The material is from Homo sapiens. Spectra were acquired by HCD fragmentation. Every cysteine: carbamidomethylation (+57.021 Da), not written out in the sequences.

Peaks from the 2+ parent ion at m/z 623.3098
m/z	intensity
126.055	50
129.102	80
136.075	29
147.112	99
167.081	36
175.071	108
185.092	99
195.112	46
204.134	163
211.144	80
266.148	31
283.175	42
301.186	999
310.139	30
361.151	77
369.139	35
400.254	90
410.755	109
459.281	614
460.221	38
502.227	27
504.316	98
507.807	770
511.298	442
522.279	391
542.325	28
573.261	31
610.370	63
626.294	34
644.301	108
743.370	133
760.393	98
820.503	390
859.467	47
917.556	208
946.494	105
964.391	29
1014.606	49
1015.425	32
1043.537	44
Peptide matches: {"(carb)-MGPMQFPLPGK": "90%"}
Monoisotopic mass: 1244.6046 Da
Error: +0.4 ppm
Bonds covered: 3 of 10
Observed mass: 1244.605 Da
Order taken from the database: M1-L8
What each peak is:
126.055	50	?
129.102	80	y1-18
136.075	29	?
147.112	99	y1
167.081	36	?
175.071	108	?
185.092	99	?
195.112	46	?
204.134	163	y2
211.144	80	?
266.148	31	?
283.175	42	y3-18
301.186	999	y3
310.139	30	?
361.151	77	?
369.139	35	?
400.254	90	?
410.755	109	?
459.281	614	?
460.221	38	?
502.227	27	?
504.316	98	?
507.807	770	?
511.298	442	?
522.279	391	?
542.325	28	?
573.261	31	?
610.370	63	?
626.294	34	?
644.301	108	?
743.370	133	?
760.393	98	?
820.503	390	?
859.467	47	?
917.556	208	?
946.494	105	?
964.391	29	?
1014.606	49	?
1015.425	32	?
1043.537	44	?